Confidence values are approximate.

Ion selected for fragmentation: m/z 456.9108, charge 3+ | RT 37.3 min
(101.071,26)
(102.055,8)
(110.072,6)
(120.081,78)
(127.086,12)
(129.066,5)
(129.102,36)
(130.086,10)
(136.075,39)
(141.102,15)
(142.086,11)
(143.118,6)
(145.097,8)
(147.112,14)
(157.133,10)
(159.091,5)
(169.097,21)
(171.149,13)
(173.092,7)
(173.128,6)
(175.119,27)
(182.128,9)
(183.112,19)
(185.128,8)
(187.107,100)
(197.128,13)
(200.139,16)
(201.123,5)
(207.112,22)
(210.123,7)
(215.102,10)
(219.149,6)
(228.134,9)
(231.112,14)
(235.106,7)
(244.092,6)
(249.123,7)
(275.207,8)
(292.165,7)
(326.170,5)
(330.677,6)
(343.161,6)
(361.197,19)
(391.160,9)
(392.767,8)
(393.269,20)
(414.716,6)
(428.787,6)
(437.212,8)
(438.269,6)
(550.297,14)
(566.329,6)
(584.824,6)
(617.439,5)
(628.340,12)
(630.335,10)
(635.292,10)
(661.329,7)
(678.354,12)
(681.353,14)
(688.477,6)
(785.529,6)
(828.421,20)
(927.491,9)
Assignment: DVQVVFDQYKK (0.99)
PTMs: none; Molecular formula: C63H97N15O19; Monoisotopic mass: 1367.7085 Da; Precursor error: +1.5 ppm; Intensity explained: 46%; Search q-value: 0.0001; Source protein: Fructose-1,6-bisphosphatase, cytosolic (PTTT1_LOCUS35815, A0A8J9SRN0); Position in protein: 76-86; Order taken from the database: D1-V2
Peak labels: 187.11 [a2], 120.08 [imm. F], 136.08 [imm. Y], 129.10 [y1-18], 101.07 [imm. Q], 828.42 [y6], 147.11 [y1], 681.35 [y5], 130.09 [y1-17], 215.10 [b2], 927.49 [y7], 391.16 [int. FDQ], 275.21 [y2], 414.72 [y6(2+)], 566.33 [y4], 438.27 [y3], 343.16 [b3]

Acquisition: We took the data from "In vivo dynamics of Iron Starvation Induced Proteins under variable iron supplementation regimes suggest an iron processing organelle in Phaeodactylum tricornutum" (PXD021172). Organism(s): Phaeodactylum tricornutum. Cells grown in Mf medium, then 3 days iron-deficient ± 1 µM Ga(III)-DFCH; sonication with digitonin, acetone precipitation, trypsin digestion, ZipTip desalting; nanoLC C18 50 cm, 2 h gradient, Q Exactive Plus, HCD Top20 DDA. Experimental condition: material: cells. The peptides result from digestion with trypsin. These spectra were measured on Q Exactive Plus.